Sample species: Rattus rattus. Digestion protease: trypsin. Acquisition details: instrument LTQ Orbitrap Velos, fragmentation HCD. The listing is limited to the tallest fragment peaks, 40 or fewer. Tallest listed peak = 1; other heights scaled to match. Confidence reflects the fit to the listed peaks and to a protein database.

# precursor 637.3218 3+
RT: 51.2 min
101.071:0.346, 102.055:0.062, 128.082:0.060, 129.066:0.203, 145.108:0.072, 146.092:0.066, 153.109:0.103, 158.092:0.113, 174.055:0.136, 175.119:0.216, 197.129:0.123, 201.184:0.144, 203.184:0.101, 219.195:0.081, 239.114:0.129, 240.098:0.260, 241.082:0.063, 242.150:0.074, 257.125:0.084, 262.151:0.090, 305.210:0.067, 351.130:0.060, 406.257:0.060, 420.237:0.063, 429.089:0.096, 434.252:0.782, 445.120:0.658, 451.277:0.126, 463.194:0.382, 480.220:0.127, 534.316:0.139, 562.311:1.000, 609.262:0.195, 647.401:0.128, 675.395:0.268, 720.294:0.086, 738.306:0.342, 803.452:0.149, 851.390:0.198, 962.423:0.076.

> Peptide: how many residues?
12 residues.

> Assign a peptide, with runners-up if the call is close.
(itraq8)-EQLQQQIEEW(diox)SR - 90%

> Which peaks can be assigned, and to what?
175.119: y1; 262.151: y2; 480.220: y3; 609.262: y4; 738.306: y5; 851.390: y6; 434.252: b1; 562.311: b2; 675.395: b3; 803.452: b4; 158.092: y1-NH3; 463.194: y3-NH3; 720.294: y5-H2O; 962.423: y7-NH3; 406.257: a1; 534.316: a2; 647.401: a3; 242.150: internal QL; 257.125: internal QQ; 101.071: imm(Q); 102.055: imm(E); 305.210: whole tag

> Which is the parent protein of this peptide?
MIA SH3 domain ER export factor 3 (Mia3, A0ABK0LMS4, Rattus norvegicus), residues 1427 to 1438.

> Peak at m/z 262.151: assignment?
m/z 262.151 represents y2, namely the last 2 residues (SR), charge 1+.

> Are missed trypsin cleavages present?
There are none.

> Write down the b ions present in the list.
b1, b2, b3 and b4.